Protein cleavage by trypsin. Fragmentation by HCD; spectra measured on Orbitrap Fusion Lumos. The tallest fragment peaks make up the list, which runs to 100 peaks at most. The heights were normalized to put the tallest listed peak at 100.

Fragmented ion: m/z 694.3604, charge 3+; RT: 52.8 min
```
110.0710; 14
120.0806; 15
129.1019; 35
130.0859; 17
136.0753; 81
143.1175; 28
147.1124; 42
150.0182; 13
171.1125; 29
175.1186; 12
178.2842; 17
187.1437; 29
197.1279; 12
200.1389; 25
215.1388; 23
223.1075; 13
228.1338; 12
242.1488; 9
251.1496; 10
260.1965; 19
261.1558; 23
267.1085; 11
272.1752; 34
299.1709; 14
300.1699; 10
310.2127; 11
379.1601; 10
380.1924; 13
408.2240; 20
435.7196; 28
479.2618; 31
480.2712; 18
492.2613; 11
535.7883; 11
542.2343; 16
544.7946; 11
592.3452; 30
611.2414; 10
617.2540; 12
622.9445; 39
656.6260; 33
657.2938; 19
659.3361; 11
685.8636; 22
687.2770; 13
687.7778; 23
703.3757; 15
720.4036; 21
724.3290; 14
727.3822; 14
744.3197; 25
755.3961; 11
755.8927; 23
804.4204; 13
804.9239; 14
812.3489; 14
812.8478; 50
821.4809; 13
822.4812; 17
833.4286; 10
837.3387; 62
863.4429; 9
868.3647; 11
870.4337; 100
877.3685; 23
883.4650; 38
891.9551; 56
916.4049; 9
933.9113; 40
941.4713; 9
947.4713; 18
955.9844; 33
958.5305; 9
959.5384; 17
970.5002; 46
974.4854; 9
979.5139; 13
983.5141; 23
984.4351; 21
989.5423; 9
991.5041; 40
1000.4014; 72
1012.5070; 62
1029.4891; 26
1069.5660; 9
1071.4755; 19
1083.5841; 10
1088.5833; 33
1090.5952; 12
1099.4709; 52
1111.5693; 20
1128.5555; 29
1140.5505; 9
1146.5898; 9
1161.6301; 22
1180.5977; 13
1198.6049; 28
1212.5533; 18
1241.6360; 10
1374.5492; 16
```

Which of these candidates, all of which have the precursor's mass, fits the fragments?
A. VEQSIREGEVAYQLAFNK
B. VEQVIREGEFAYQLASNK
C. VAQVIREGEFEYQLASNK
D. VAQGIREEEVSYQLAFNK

VAQGIREEEVSYQLAFNK, choice D. b and y ions with a match: 9 for A, 3 for B, 7 for C and 18 for D.

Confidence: confident, 99%
Peak identities: {"F immonium": 120.0806, "y1-H2O": 129.1019, "y1-NH3": 130.0859, "Y immonium": 136.0753, "a2": 143.1175, "y1": 147.1124, "b2": 171.1125, "y2": 261.1558, "b3": 299.1709, "internal SYQ": 379.1601, "y3": 408.2240, "y4": 479.2618, "y5": 592.3452, "y6-NH3": 703.3757, "y6": 720.4036, "y14++": 863.4429, "b8": 883.4650, "y15++": 891.9551, "y16-NH3++": 947.4713, "y16++": 955.9844, "y8": 970.5002, "y17++": 991.5041, "b9": 1012.5070, "y9": 1069.5660, "a10": 1083.5841, "b10": 1111.5693, "b11-H2O": 1180.5977, "b11": 1198.6049}